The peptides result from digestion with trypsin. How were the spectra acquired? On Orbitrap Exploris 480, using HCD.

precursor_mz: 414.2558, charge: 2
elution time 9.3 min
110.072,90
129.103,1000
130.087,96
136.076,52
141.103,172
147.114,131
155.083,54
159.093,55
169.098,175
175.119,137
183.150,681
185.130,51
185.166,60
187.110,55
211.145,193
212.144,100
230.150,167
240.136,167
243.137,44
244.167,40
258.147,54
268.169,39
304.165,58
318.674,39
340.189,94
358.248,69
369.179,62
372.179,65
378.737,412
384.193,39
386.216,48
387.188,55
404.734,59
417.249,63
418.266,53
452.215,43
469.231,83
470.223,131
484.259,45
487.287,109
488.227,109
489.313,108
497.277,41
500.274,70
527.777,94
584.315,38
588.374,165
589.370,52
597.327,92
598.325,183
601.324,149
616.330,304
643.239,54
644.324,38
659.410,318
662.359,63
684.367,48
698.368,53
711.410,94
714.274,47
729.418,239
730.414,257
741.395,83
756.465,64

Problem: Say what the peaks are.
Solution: 147.114 (y1 +K), 418.266 (y4 +TGI), 588.374 (y6 +VA), 659.410 (y7 +A), 756.465 (y8 +P), 378.737 (y8^2), 169.098 (b2 +AP), 240.136 (b3 +A), 129.103 (y1-18), 130.087 (y1-17), 141.103 (a2), 268.169 (int PAV), 497.277 (int PAVATG)

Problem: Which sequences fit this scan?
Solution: APAVATGIK
Reliability: firm, 99%

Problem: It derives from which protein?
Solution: Ketoisovalerate oxidoreductase subunit VorA (DEACI_2535, A0A8S0XY86), residues 72 to 80.

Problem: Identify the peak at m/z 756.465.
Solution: The peak at m/z 756.465 is y8: the last 8 residues (PAVATGIK), charge 1+.